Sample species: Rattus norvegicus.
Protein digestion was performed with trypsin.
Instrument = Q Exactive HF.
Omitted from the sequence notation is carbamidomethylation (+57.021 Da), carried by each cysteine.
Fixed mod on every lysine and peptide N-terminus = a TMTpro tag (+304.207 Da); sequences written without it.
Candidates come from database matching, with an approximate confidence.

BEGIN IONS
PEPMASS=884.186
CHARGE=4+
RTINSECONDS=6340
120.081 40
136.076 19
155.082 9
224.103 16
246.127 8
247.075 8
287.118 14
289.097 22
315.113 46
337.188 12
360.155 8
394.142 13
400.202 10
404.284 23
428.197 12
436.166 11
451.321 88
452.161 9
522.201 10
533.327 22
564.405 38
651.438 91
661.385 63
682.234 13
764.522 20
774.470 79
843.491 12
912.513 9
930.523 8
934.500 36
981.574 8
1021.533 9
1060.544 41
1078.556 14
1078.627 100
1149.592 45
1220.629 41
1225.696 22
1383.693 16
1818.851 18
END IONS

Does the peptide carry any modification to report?
None.

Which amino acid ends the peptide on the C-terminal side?
The residue is lysine (K).

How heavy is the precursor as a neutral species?
3532.715 Da, obtained as 4 × (m/z − 1.00728).

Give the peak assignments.
ion	m/z
F immonium	120.081
Y immonium	136.076
int. PG	155.082
int. MD	247.075
int. CQ	289.097
int. PGC	315.113
int. FMD	394.142
b1	404.284
int. PGCI	428.197
int. CQF	436.166
y1	451.321
int. YCQ	452.161
int. QFMD	522.201
b2	533.327
y2	564.405
y3	651.438
b3	661.385
y4	764.522
b4	774.470
b5	934.500
y6	981.574
b6	1021.533
b7-H2O	1060.544
b7	1078.556
y7	1078.627
b8	1149.592
b9	1220.629
y8	1225.696
b10	1383.693
b13	1818.851

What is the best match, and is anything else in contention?
VEQLCSGAAYCQFMDMLFPGCISLK - 0.99

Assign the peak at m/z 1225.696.
It is y8 at m/z 1225.696: the last 8 residues (FPGCISLK), charge 1+.

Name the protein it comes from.
Microtubule-associated protein RP/EB family member 2 (Mapre2, Q3B8Q0), residues 77 to 101 (shared; other genes: 1).

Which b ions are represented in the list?
b1, b2, b3, b4, b5, b6, b7, b8, b9, b10 and b13.